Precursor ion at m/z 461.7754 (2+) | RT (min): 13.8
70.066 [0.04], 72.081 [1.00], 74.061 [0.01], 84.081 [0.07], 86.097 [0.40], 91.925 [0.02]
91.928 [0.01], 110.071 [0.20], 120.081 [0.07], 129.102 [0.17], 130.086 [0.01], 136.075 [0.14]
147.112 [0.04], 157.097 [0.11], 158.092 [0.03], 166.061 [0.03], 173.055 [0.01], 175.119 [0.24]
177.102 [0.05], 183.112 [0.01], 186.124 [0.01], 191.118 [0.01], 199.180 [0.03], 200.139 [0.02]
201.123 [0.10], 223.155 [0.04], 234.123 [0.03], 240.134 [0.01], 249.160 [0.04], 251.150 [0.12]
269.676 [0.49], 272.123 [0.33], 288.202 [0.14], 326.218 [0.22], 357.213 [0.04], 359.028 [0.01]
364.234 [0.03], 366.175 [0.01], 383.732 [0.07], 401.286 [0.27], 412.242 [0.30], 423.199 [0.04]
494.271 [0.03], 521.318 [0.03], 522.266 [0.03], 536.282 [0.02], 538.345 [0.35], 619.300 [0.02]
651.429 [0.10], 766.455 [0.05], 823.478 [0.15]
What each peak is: none
What it could be: none found

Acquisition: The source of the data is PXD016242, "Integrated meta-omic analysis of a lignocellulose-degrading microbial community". Digested with trypsin. Instrument: Q Exactive (fragmentation by HCD).